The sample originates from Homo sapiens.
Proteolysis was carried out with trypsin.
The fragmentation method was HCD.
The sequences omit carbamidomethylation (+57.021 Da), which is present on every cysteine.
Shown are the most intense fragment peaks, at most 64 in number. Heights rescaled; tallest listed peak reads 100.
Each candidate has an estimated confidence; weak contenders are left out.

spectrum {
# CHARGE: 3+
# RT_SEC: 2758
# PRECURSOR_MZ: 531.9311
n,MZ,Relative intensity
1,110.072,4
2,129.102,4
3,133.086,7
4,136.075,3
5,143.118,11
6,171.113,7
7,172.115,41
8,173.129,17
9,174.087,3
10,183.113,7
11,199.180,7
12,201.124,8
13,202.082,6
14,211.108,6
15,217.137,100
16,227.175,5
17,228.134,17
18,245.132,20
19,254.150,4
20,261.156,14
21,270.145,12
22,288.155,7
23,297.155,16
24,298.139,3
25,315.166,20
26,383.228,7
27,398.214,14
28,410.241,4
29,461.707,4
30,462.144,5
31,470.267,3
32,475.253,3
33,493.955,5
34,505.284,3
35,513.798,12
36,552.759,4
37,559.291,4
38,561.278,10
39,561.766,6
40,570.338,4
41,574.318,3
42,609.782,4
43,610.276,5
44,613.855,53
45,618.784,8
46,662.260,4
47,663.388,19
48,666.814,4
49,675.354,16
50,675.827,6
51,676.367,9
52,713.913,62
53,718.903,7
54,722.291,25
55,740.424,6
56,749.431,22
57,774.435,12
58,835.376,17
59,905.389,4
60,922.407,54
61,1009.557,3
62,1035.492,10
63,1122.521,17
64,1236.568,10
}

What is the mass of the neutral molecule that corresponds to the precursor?
1592.771 Da, from (m/z − 1.00728) × 3.

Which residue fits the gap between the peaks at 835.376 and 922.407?
The separation is 87.031, consistent with serine (S) at residue mass 87.032.

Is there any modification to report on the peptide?
Yes, specifically deamidation on N12.

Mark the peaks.
ion	m/z
y5	722.291
y6 +L	835.376
y7 +S	922.407
y7++	461.707
y8 +L	1035.492
y9 +S	1122.521
y9++	561.766
y10 +N	1236.568
y10++	618.784
b2 +MI	245.132
b5 +LNS	559.291
y1-H2O	129.102
y7-NH3	905.389
y9-H2O++	552.759
y10-H2O++	609.782
y10-NH3++	610.276
a2	217.137
int SLS-H2O	270.145
int SLS	288.155
int LNS-H2O	297.155
int LNS	315.166
immonium H	110.072
immonium Y	136.075

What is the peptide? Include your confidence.
MILNSLSLCYHN(deam)K
Estimated confidence: almost certain
Other candidates: none

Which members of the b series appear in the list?
b2 and b5.

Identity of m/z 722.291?
It is y5 at m/z 722.291: the last 5 residues (CYHNK), charge 1+.

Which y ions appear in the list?
y5, y6, y7, y8, y9 and y10.

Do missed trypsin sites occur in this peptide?
There are none.